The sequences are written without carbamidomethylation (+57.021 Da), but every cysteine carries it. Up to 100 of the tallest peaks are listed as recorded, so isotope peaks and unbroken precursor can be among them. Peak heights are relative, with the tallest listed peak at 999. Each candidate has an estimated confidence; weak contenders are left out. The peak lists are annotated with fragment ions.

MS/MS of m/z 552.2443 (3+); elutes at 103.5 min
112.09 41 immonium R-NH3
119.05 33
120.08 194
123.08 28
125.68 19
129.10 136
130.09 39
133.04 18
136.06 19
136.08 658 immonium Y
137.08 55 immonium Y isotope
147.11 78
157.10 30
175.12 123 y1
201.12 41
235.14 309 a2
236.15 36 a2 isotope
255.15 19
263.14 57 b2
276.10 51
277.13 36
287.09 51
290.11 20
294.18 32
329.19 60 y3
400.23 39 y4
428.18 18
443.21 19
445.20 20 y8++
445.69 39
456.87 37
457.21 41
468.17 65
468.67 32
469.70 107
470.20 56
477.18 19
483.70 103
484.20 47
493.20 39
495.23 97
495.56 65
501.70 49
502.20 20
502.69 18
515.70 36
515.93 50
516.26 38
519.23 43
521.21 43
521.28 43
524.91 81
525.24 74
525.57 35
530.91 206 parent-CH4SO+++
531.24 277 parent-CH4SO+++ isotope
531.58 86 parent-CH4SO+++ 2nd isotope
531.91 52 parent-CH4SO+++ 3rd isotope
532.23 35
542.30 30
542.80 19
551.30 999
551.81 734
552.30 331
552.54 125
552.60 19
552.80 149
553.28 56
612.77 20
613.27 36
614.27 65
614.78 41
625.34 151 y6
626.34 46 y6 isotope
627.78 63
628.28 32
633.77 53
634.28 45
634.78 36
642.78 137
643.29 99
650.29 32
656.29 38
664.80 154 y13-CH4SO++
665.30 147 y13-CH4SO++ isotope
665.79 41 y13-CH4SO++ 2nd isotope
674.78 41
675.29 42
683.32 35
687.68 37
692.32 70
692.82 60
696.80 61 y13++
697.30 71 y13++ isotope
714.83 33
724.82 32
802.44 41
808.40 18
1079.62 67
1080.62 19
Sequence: YVTSAPM[Oxidation]PEPQAPGR and a calcium ion in place of two protons (+37.947 Da), position not fixed by the fragments (long shot, 30%)

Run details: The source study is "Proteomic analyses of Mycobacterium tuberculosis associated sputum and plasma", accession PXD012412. Species in the dataset: Mycobacterium tuberculosis and Homo sapiens. The sample: extract: FASP tryptic digest. The enzyme used for digestion was trypsin. Instrument: Q Exactive; fragmentation: HCD.